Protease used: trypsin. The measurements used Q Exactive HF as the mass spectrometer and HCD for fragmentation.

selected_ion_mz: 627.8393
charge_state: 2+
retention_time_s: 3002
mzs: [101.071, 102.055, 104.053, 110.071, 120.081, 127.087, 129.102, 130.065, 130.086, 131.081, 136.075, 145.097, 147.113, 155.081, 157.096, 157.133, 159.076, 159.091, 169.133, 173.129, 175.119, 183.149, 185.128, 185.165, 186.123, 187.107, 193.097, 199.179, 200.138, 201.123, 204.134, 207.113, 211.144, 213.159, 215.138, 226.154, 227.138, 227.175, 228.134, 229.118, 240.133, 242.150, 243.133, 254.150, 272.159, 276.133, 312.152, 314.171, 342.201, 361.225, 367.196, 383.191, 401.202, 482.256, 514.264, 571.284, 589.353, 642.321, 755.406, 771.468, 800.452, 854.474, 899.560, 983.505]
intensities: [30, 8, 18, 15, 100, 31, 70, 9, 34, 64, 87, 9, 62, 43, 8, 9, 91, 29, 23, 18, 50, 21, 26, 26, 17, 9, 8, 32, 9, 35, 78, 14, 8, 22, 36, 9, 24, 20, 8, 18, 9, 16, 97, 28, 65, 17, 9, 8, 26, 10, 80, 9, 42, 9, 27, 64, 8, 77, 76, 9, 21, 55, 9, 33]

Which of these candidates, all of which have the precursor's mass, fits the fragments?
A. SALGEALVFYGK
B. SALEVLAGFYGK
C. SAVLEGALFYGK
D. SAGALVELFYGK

B fits best. b and y ions matched in the spectrum: 7 for A, 11 for B, 6 for C and 5 for D.

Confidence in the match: 99%
Explained peaks: 102.055 = immonium E | 120.081 = immonium F | 129.102 = y1-H2O | 130.086 = y1-NH3 | 131.081 = a2 | 136.075 = immonium Y | 147.113 = y1 | 157.133 = int. AL-CO | 159.076 = b2 | 185.128 = int. AL | 185.165 = int. VL-CO | 186.123 = y2-H2O | 187.107 = y2-NH3 | 201.123 = int. EV-CO | 204.134 = y2 | 213.159 = int. VL | 215.138 = int. LE-CO | 229.118 = int. EV | 242.150 = int. LAG | 243.133 = int. LE | 254.150 = b3-H2O | 272.159 = b3 | 276.133 = int. AGF | 314.171 = int. ALE | 342.201 = int. LEV | 367.196 = y3 | 383.191 = b4-H2O | 401.202 = b4 | 482.256 = b5-H2O | 514.264 = y4 | 571.284 = y5 | 642.321 = y6 | 755.406 = y7 | 854.474 = y8